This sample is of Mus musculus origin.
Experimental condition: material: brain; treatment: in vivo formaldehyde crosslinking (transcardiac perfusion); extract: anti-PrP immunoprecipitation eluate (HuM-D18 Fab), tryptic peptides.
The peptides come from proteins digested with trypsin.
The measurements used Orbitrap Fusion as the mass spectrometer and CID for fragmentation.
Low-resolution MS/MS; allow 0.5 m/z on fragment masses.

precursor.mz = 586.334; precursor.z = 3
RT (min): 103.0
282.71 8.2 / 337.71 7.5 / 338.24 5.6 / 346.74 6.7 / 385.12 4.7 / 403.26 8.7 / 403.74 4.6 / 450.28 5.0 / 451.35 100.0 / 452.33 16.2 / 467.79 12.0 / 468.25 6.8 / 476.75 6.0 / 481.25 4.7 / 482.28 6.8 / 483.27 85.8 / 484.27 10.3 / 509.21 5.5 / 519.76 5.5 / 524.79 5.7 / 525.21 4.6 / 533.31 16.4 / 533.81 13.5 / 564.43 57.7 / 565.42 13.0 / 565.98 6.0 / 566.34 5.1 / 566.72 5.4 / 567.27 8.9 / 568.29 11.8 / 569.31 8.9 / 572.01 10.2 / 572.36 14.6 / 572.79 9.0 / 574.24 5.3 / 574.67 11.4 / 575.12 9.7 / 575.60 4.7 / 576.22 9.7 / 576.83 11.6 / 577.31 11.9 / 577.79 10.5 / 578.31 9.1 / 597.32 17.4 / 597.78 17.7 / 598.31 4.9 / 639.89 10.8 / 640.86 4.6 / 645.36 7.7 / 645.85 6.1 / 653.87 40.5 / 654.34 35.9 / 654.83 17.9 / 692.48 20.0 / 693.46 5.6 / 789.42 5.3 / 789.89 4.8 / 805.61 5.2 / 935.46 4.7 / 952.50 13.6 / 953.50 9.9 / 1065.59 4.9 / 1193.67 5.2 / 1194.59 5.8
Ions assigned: y1 +K(itraq8) = 451.35, y2 +L = 564.43, y2^2 = 282.71, y3 +Q = 692.48, y3^2 = 346.74, y4 +I = 805.61, b5 = 952.50, b5^2 = 476.75, b6 +I = 1065.59, b6^2 = 533.31, b7 +Q = 1193.67, b7^2 = 597.78, b8^2 +L = 654.34, b5-17 = 935.46, y4^2 or b4-18^2 = 403.26, y5^2 or b5-18^2 = 467.79, y2 iso1 = 565.42, y3 iso1 = 693.46, b5 iso1 = 953.50
Proposed peptides:
1) (itraq8)-M(ox)ELQ(deam)EIQLK(itraq8) - toss-up
2) (itraq8)-M(ox)EIQ(deam)EIQLK(itraq8) - toss-up